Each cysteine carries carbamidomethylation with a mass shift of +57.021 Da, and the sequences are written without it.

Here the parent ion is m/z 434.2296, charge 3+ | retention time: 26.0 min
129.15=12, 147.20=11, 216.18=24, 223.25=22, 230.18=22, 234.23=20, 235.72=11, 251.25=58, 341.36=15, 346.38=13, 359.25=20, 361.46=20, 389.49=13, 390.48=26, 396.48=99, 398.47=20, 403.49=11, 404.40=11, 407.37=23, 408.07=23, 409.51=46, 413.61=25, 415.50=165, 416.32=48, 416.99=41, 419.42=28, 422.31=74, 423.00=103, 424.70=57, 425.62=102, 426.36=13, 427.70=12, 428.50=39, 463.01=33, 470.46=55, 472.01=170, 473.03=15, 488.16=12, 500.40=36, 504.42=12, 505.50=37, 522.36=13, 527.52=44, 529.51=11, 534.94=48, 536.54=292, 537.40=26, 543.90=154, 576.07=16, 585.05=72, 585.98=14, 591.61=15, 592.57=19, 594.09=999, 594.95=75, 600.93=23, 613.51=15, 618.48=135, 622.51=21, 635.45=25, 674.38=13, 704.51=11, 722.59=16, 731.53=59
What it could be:
- GGDEENTKPLLK 99%
Theoretical neutral mass: 1299.6670 Da | Precursor error: -0.1 ppm | Explained intensity: 49% | Bonds covered: 5 of 11
Matched peaks: y10^2+ (594.09); y9^2+ (536.54); y8^2+ (472.01); y11^3+ (415.50); y10^3+ (396.48); y4 (470.46); b3 (230.18); y11^2+ (622.51)

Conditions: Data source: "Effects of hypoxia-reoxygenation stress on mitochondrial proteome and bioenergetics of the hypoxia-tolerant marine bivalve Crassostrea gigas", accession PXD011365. Species of origin: Magallana gigas. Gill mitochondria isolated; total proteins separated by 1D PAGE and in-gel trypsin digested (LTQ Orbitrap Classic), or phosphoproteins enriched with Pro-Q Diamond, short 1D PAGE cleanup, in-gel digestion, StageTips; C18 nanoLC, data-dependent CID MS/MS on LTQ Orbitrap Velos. Sample conditions: material: gill mitochondria; extract: phosphoprotein-enriched mitochondrial proteins. Cleaved with trypsin. The peptide ions were fragmented by CID. MS2 resolution: low (0.5 m/z tolerance).